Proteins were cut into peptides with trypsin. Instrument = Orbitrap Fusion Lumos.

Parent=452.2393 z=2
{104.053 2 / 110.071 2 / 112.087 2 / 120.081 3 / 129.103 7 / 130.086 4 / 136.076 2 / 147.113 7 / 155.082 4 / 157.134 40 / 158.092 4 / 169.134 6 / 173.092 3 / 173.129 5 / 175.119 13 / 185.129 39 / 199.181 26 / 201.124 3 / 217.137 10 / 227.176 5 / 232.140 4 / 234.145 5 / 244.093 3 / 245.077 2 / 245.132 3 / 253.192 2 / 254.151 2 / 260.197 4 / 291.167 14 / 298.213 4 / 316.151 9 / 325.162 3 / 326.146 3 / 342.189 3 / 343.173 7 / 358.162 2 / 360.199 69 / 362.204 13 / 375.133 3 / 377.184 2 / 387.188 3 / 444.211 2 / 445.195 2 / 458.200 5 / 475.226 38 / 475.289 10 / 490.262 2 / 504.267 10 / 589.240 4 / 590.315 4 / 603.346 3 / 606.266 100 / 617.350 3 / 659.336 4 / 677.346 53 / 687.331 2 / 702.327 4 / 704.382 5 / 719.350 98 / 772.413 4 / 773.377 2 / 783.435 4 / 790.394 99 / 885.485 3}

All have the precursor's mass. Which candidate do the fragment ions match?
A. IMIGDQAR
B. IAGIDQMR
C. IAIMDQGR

C - IAIMDQGR.

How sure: 0.99
Peak labels:
y(1) 175.119
y(2) 232.140
y(3) 360.199
y(4) 475.226
y(5) 606.266
y(6) 719.350
y(7) 790.394
b(2) 185.129
b(3) 298.213
y(1)-17 158.092
y(3)-18 342.189
y(3)-17 343.173
y(4)-17 458.200
y(5)-17 589.240
y(6)-17 702.327
y(7)-17(2+) 387.188
a(2) 157.134
internal IM-28 217.137
internal DQ 244.093
internal IM 245.132
internal MDQ 375.133
imm. M 104.053
imm. R-17 112.087